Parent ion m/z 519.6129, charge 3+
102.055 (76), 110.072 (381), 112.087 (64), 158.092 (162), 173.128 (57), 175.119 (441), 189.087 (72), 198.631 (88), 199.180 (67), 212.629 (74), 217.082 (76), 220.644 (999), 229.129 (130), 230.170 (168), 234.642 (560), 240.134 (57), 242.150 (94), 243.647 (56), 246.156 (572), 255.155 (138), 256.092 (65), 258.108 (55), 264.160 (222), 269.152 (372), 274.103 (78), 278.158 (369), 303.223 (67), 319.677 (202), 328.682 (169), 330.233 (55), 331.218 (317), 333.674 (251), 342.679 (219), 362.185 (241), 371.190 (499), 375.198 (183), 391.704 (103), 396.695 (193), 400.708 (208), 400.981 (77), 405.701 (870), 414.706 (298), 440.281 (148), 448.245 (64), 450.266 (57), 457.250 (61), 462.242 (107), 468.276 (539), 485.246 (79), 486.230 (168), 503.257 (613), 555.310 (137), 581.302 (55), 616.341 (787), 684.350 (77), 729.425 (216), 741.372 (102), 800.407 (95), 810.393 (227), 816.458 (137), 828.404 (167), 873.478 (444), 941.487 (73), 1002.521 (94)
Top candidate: (+229.16)-THSEGSLLQEAR (near certain, 99%)
Modified residues: a TMT 6/10/11-plex tag on the N-terminus
Explained intensity: 79%
Bonds covered: 11 of 11
Observed mass: 1555.817 Da
Marked peaks: 175.119 y1, 246.156 y2, 375.198 y3, 503.257 y4, 616.341 y5, 729.425 y6, 816.458 y7, 873.478 y8, 1002.521 y9, 331.218 b1, 468.276 b2, 234.642 b2^2+, 555.310 b3, 278.158 b3^2+, 684.350 b4, 342.679 b4^2+, 741.372 b5, 371.190 b5^2+, 828.404 b6, 414.706 b6^2+, 941.487 b7, 158.092 y1-NH3, 229.129 y2-NH3, 485.246 y4-H2O, 486.230 y4-NH3, 450.266 b2-H2O, 269.152 b3-H2O^2+, 333.674 b4-H2O^2+, 362.185 b5-H2O^2+, 810.393 b6-H2O, 405.701 b6-H2O^2+, 462.242 b7-H2O^2+, 303.223 a1, 440.281 a2, 800.407 a6, 189.087 int(SE-CO), 217.082 int(SE), 242.150 int(LQ), 256.092 int(SEG-H2O), 258.108 int(QE), 274.103 int(SEG), 102.055 imm. E, 110.072 imm. H, 112.087 imm. R-NH3, 230.170 whole tag

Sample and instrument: Sample: Rattus norvegicus. Cleaved with trypsin. The mass spectrometer used was Q Exactive, with HCD as the fragmentation method.